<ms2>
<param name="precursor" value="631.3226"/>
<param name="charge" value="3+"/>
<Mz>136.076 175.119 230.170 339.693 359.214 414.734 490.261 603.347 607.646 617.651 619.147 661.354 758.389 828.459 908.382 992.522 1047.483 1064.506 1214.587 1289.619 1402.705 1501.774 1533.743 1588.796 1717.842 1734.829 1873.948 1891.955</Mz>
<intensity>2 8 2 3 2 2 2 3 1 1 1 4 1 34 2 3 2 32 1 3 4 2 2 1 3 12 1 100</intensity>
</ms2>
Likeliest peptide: (+229.16)-EYRPC(+71.04)DPQLVSER - almost certain, 99%
Modified residues: a TMT 6/10/11-plex tag on the N-terminus and propionamide on C5
Formula: C78[13C]4H131N22[15N]O26S
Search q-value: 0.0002
Protein: Spectrin beta chain (Sptbn2, Q68FG2)
Protein positions: 603-615
Organism: Mus musculus
Neutral mass: 1890.946 Da
Order taken from the database: Y2-R3, P4-D6, P7-Q8
Ion assignments: immonium Y (136.076) | y(1) (175.119) | whole tag (230.170) | b(3)++ (339.693) | b(1) (359.214) | y(7)++ (414.734) | y(4) (490.261) | y(5) (603.347) | b(3)-NH3 (661.354) | y(7) (828.459) | b(6)-NH3 (1047.483) | b(6) (1064.506) | y(10) (1214.587) | b(8) (1289.619) | b(9) (1402.705) | b(10) (1501.774) | y(12) (1533.743) | b(11) (1588.796) | b(12) (1717.842) | prec (1891.955)

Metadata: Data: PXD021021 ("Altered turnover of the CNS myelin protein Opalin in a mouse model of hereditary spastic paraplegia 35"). Sample organism: Mus musculus. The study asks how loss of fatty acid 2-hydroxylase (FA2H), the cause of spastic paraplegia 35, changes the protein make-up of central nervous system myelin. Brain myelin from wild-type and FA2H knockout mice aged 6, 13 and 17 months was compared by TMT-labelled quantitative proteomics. Recorded for this sample: material: brain myelin; mixed conditions: wild type and FA2H knockout at 6, 13 and 17 months. Digestion enzyme: trypsin. Run on LTQ Orbitrap Velos. Note that fragments of known charge are reported as if singly charged.